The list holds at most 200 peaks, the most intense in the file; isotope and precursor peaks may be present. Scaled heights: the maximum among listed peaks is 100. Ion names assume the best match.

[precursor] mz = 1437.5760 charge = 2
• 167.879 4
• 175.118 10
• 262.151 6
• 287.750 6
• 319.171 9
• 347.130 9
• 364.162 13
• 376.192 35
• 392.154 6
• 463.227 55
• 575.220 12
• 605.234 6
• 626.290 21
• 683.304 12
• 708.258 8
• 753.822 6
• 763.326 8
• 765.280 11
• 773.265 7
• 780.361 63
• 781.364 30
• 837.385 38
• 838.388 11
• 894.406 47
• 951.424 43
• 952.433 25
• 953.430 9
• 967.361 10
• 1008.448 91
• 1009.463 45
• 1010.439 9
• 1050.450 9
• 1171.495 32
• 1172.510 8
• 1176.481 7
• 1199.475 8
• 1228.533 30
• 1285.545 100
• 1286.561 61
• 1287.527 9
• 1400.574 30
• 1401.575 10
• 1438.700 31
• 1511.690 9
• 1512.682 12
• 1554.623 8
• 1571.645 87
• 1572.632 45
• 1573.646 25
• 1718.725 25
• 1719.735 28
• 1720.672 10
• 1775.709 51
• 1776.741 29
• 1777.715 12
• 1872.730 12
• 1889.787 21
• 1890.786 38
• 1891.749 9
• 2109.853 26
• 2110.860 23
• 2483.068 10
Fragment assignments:
175.118: y1 +R
262.151: y2 +S
319.171: y3 +G
376.192: y4 +G
463.227: y5 +S
626.290: y6 +Y
683.304: y7 +G
780.361: y8 +P
837.385: y9 +G
894.406: y10 +G
951.424: y11 +G
1008.448: y12 +G
1171.495: y13 +Y
1228.533: y14 +G
1285.545: y15 +G
1400.574: y16 +D
1571.645: y18 +GN
1718.725: y19 +F
1775.709: y20 +G
1889.787: y21 +N
2109.853: y23 +GY
392.154: b5
765.280: b10
763.326: y8-NH3
1554.623: y18-NH3
1872.730: y21-NH3
575.220: b8-H2O
967.361: b12-H2O
364.162: a5
781.364: y8 M+1
838.388: y9 M+1
952.433: y11 M+1
953.430: y11 M+2
1401.575: y16 M+1
1719.735: y19 M+1
1890.786: y21 M+1
2110.860: y23 M+1
Peptide call: GGGGYGGSGDGYNGFGNDGGYGGGGPGYSGGSR
Confidence: confident
Runners-up: none found
Modifications: none; Calculated mass: 2873.1298 Da; Share of listed intensity explained: 73%; Cleavages seen: 22 of 32; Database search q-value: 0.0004; Protein match: Heterogeneous nuclear ribonucleoprotein A1 (Hnrnpa1, A6KD00); Residues: 233-265; Organism: Rattus norvegicus; Observed mass: 2873.137 Da; Residues whose order the peaks leave open: G1-Y5, G6-D10, G11-Y12, G16-N17

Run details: In terms of species, the sample is from Rattus norvegicus. Sample conditions: material: beta cell line (insulinoma cells); extract: anti-FLAG co-immunoprecipitate, on-bead tryptic digest. Proteins were proteolysed with trypsin. Instrument: Q Exactive, HCD.